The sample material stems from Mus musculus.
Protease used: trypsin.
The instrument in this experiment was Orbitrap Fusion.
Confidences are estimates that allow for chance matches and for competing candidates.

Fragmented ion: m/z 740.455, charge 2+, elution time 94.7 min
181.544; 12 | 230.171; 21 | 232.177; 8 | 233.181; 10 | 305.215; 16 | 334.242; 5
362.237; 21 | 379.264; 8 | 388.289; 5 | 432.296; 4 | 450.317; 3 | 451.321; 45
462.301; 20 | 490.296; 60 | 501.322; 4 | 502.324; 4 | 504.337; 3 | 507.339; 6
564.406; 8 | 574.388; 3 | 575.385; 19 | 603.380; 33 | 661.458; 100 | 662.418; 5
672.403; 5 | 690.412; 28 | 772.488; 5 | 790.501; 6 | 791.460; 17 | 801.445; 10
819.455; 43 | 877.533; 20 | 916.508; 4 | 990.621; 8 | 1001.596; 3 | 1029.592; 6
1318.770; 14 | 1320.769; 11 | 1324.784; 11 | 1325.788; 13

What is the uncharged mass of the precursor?
1478.895 Da, found by subtracting 1.00728 from the m/z and multiplying the difference by 2.

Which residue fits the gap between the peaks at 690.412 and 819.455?
The interval measures 129.043 and matches glutamate (E), residue mass 129.043.

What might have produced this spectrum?
[TMTpro]-GQISEPLK[TMTpro]
Confidence: confident

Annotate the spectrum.
| m/z | ion |
|---|---|
| 661.458 | y3 |
| 490.296 | b2 |
| 451.321 | y1 |
| 819.455 | b5 |
| 603.380 | b3 |
| 690.412 | b4 |
| 362.237 | b1 |
| 462.301 | a2 |
| 877.533 | y5 |
| 575.385 | a3 |
| 791.460 | a5 |
| 305.215 | tag ion |
| 801.445 | b5-H2O |
| 564.406 | y2 |
| 990.621 | y6 |
| 1029.592 | b7 |
| 790.501 | y4 |
| 672.403 | b4-H2O |
| 334.242 | a1 |
| 662.418 | a4 |
| 772.488 | y4-H2O |
| 916.508 | b6 |
| 1001.596 | a7 |

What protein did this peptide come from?
Hexokinase-1 (Hk1, P17710), residues 826 to 833.

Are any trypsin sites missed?
The peptide contains none.